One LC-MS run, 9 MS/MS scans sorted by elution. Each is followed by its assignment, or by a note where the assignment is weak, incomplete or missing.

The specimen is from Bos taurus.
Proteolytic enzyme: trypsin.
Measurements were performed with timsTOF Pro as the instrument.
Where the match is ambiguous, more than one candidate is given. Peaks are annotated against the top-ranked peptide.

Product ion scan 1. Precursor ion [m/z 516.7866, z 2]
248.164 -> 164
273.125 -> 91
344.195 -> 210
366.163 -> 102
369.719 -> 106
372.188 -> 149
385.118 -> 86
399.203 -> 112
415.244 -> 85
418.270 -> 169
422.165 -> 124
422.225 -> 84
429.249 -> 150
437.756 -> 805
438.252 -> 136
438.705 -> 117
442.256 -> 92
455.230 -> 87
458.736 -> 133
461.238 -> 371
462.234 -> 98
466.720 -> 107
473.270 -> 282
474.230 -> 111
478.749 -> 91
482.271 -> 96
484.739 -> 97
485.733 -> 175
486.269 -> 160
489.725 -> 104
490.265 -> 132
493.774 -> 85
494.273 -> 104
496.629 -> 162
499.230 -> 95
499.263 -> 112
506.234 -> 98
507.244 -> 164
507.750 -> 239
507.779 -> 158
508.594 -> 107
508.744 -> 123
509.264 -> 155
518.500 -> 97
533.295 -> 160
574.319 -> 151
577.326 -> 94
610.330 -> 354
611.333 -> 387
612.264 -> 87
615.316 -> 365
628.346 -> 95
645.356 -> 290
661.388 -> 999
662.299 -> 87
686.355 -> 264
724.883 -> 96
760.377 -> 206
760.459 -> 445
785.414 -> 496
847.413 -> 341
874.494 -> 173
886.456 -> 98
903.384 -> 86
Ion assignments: none
ID: none found

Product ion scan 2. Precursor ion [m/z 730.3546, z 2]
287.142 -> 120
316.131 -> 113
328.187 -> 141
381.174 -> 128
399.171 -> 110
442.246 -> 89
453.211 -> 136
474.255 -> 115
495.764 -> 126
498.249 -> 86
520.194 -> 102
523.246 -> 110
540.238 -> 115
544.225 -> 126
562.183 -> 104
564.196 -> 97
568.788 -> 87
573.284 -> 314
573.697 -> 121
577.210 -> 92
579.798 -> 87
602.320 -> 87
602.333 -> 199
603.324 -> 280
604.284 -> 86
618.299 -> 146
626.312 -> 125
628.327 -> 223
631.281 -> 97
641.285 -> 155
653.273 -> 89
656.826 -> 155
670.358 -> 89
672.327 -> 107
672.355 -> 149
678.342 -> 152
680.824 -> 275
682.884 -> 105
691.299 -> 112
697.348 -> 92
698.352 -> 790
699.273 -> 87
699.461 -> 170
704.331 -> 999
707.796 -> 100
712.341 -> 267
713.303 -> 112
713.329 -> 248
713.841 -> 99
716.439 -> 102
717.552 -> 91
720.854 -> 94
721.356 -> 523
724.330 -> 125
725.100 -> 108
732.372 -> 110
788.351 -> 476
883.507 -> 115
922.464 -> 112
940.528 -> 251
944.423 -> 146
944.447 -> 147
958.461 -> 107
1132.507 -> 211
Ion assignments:
  602.320 y6
  883.507 y9 +PAL
  442.246 y9(2+)
  940.528 y10 +G
  579.798 y12(2+) +AM[+15.9949]
  628.327 y13(2+) +P
  656.826 y14(2+) +G
  520.194 b5
  577.210 b6 +G
  698.352 p-64(2+)
  721.356 p-18(2+)
ID: M[+15.9949]GPAM[+15.9949]GPALGAGIER
Assignment confidence: 50%
Other possibilities: something unlisted (confidence 50%)

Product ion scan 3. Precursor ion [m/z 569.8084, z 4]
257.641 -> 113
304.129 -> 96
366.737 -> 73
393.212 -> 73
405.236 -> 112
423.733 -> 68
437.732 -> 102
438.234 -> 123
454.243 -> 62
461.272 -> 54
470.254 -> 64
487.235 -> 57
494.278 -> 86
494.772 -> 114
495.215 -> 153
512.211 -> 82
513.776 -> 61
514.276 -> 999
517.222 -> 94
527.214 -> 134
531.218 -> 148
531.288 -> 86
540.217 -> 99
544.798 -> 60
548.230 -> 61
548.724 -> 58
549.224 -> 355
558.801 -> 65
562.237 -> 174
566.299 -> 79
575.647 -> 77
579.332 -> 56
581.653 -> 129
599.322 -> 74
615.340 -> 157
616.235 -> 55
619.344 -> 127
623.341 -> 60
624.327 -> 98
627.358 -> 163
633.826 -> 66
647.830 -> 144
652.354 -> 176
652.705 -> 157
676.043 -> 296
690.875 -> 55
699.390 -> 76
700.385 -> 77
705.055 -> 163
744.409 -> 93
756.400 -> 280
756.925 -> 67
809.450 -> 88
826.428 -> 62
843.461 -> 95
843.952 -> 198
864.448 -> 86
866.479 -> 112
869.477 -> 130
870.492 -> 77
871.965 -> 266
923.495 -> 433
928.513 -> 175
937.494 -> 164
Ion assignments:
  514.276 y5
  257.641 y5(2+)
  627.358 y6 +L
  756.400 y7 +E
  869.477 y8 +L
  652.354 y12(2+)
  843.461 y15(2+) +PER
  871.965 y16(2+) +G
  581.653 y16(3+)
  928.513 y17(2+) +L
  619.344 y17(3+)
  676.043 y19(3+) +AV
  705.055 y20(3+) +S
  647.830 b12(2+)
  304.129 b3-18
ID: YSAVLGPERPSHLLELPGGQR
Assignment confidence: 99%
Other possibilities: none in contention

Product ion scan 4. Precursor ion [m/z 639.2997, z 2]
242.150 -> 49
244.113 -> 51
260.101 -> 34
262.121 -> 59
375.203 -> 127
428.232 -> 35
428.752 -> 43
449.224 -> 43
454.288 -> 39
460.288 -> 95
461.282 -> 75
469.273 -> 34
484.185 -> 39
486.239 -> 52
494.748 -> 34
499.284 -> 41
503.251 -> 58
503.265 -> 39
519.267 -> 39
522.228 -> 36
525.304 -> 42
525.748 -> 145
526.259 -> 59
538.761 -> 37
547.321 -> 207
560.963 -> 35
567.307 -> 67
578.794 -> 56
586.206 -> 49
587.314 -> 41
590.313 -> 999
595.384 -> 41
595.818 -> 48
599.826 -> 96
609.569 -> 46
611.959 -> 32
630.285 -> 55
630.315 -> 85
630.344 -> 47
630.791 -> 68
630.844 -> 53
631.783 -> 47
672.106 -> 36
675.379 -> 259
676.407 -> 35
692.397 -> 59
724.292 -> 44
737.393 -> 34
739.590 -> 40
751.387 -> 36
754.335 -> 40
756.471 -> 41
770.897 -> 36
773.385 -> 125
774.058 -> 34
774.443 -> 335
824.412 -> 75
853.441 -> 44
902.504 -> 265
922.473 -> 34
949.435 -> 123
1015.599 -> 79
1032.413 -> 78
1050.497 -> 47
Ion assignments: none
ID: none found
Several fragments fit a peptide of similar m/z: FNLQVQSLATR, 2+, precursor 638.86. Ions: b2 262.121, b3 375.203, y4 460.288, b4 503.265, y5 547.321, y6 675.379, y7 774.443, y8 902.504

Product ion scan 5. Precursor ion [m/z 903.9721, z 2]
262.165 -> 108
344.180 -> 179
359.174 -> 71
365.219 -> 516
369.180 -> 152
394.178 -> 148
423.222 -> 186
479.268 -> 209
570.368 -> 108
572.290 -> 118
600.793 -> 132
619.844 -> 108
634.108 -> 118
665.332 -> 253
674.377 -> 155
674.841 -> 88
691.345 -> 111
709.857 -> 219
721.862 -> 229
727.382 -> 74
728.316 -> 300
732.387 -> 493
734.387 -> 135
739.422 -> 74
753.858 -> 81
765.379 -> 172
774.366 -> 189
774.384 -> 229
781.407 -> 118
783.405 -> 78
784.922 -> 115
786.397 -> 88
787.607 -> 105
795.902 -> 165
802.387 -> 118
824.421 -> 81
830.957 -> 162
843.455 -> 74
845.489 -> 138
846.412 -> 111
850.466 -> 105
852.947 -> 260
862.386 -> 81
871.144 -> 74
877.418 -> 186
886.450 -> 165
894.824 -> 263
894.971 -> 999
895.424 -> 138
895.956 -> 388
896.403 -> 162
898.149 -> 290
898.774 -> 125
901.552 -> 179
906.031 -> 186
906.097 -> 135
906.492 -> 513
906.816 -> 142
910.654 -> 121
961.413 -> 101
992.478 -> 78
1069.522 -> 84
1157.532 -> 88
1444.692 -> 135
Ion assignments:
  365.219 y3 +FAK
  479.268 y4 +N
  739.422 y6 +FI
  732.387 y12(2+)
  344.180 b3 +ELT
  721.862 b12(2+)
  674.841 y11-18(2+)
  774.384 y13-17(2+)
  423.222 b4-18
  786.397 b13-18(2+)
  894.971 p-18(2+)
ID: ELTPEVRENFINFAK
Assignment confidence: 90%
Other possibilities: none in contention

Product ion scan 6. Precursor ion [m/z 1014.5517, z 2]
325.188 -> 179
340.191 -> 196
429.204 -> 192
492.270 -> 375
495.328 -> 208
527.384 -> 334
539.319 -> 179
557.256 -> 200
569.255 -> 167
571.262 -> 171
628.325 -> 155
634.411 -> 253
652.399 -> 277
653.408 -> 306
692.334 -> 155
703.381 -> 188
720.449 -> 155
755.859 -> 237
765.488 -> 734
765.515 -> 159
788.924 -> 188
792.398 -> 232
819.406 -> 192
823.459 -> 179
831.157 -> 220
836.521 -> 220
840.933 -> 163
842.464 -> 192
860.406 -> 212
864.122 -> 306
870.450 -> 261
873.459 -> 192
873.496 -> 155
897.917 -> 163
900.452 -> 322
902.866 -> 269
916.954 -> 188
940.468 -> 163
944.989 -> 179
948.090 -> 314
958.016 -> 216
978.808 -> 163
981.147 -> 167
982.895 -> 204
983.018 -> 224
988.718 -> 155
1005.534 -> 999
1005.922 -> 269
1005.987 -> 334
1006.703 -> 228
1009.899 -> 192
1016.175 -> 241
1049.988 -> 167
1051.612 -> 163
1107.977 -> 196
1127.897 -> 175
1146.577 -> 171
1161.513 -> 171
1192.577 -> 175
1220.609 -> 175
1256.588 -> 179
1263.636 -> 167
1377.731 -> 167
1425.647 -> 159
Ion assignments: none
ID: no confident match

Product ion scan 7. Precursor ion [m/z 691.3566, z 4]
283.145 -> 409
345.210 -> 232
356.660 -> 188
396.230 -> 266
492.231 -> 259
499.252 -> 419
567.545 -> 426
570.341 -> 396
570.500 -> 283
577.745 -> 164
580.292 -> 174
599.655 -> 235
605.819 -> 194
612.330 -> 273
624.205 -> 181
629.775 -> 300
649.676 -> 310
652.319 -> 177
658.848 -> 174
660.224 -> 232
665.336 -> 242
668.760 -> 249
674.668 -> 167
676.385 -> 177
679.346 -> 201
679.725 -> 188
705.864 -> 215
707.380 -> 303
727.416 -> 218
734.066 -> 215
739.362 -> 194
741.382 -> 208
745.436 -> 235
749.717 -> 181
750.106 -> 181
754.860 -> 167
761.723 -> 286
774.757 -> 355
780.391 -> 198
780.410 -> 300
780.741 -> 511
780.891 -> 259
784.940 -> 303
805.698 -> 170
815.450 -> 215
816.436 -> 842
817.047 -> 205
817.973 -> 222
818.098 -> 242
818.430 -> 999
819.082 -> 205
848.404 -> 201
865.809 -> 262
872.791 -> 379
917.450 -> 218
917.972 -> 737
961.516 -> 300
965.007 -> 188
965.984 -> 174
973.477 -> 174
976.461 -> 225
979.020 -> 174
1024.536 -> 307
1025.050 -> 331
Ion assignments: none
ID: no reliable match

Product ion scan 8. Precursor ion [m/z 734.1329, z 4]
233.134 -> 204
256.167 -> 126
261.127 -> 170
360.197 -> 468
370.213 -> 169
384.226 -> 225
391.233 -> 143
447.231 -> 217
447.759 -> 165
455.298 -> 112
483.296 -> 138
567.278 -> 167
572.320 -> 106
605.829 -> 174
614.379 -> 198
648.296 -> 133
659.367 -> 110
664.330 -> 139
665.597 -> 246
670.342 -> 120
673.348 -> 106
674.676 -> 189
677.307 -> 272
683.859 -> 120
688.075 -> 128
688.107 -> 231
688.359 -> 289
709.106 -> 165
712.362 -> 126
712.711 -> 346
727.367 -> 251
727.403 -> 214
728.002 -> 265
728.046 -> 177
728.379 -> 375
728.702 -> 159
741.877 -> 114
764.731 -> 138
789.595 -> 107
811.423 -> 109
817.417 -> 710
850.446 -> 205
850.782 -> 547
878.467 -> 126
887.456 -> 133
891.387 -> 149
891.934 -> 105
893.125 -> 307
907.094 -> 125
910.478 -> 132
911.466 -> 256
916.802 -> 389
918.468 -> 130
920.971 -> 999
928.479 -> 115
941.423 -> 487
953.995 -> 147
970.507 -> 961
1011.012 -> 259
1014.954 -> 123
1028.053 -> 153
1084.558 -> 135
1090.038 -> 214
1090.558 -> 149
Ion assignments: none
ID: no peptide assigned

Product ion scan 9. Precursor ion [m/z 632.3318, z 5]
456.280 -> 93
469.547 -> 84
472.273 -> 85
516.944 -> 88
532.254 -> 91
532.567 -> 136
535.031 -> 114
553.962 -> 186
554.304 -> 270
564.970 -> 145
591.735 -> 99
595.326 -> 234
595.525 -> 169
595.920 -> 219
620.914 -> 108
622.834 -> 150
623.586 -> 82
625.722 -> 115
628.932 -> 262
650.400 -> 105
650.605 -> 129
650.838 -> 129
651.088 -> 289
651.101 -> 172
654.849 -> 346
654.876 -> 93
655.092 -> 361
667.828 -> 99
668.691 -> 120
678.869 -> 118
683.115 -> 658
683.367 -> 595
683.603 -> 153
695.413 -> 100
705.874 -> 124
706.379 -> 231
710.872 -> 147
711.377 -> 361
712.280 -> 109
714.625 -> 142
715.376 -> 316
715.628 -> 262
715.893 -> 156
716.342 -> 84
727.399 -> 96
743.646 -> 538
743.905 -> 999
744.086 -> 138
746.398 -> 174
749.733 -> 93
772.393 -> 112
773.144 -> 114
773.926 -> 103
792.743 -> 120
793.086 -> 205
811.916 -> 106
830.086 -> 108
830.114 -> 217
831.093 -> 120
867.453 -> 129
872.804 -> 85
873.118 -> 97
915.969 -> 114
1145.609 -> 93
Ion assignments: none
ID: unknown